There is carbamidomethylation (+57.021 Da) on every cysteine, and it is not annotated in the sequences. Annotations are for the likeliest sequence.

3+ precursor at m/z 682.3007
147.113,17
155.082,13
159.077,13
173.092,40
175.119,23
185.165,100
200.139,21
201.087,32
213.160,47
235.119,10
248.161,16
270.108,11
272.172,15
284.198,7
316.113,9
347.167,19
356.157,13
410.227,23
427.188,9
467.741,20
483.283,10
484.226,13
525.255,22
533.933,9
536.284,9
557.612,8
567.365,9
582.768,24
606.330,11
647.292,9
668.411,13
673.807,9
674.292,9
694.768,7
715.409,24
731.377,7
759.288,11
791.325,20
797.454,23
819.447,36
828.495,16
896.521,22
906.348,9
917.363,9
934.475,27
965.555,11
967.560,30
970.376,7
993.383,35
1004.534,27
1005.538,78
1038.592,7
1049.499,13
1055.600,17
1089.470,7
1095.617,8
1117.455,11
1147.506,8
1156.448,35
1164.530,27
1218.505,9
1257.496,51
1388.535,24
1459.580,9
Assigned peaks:
- 185.17: a_2
- 1257.50: y_10
- 213.16: b_2
- 1156.45: y_9
- 993.38: y_8
- 1388.54: y_11
- 175.12: y_1
- 791.33: y_6
- 347.17: y_3
- 484.23: y_4
- 906.35: y_7
- 1459.58: y_12
- 694.77: y_11(2+)
- 284.20: b_3
Candidate: LVASGGTAMTYSDCFHGDR [99%]
Molecular formula: C85H129N25O30S2
Calculated monoisotopic mass: 2043.8779 Da
Mass error: +1.2 ppm
Cleavages seen: 12 of 18
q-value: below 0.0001
From protein: VWFA domain-containing protein (FRAAL0748, Q0RSN9)
Position in protein: 79-97
Taxon: Frankia alni
Precursor neutral mass: 2043.880 Da
Residues whose order the peaks leave open: L1-V2, S4-T7, C14-F15, G17-D18

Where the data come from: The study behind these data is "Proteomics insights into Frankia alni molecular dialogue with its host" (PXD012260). The analysed material came from Frankia alni ACN14a. Experimental condition: strain: ACN14a. The sample was digested using trypsin. Note that the instrument was Q Exactive.